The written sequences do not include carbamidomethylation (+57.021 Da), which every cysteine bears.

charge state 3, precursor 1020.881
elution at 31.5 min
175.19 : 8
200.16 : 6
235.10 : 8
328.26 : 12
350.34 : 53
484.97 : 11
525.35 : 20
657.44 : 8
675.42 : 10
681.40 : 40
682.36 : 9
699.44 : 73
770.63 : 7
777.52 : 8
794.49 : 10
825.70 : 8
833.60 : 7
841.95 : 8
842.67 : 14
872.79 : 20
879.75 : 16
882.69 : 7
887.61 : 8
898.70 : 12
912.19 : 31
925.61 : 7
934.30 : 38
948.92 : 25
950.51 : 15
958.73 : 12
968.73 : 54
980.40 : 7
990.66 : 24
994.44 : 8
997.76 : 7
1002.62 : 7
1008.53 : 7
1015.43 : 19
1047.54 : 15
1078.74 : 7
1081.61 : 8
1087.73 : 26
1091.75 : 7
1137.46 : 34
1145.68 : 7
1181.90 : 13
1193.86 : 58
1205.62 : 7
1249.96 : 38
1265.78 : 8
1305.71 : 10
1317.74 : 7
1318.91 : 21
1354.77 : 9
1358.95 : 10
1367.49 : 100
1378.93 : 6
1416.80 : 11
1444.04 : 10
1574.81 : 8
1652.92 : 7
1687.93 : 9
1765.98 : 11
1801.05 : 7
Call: AKQPHLLVEEGDVHEIAIIPGDPGRVDR
Est. probability: 99%
Mods: none | Elemental formula: C134H218N40O42 | Calculated monoisotopic mass: 3059.6152 Da | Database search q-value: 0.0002 | Precursor neutral mass: 3059.621 Da
Interpreted peaks: y1 175.19, b2 200.16, b3 328.26, y6 2+ 350.34, y9 2+ 484.97, b6-H2O 657.44, b6 675.42, y6-H2O 681.40, y6-H2O isotope 682.36, y6 699.44, b7-H2O 770.63, b14 2+ 777.52, b15 2+ 841.95, y16 2+ 872.79, y24 3+ 879.75, b8 887.61, b16 2+ 898.70, y25 3+ 912.19, b17 2+ 934.30, y9-H2O 950.51, y18 2+ 958.73, y9 968.73, b18 2+ 990.66, b19 2+ 1047.54, y20-H2O 2+ 1078.74, y10 1081.61, y20 2+ 1087.73, y21 2+ 1137.46, b10 1145.68, b22 2+ 1181.90, y22 2+ 1193.86, b24-H2O 2+ or y23 2+ 1249.96, y12 1265.78, b12 1317.74, y24 2+ 1318.91, y25 2+ 1367.49, y13 1378.93, b13 1416.80, b27 2+ 1444.04

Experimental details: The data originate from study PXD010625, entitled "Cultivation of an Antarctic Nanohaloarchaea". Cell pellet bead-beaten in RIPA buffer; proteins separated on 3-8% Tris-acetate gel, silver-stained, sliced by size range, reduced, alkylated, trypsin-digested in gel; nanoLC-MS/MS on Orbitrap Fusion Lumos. Conditions of this sample: run type: fraction series; organism: Candidatus Nanohaloarchaeum antarcticus with Halorubrum lacusprofundi (enrichment co-culture); material: cells (whole cell protein extract); extract: SDS-PAGE gel slice, in-gel trypsin digest; fraction: gel slice below 52 kDa. Peptides were generated by digestion with trypsin. Instrument = Orbitrap Fusion Lumos. Fragment tolerance: 0.5 m/z.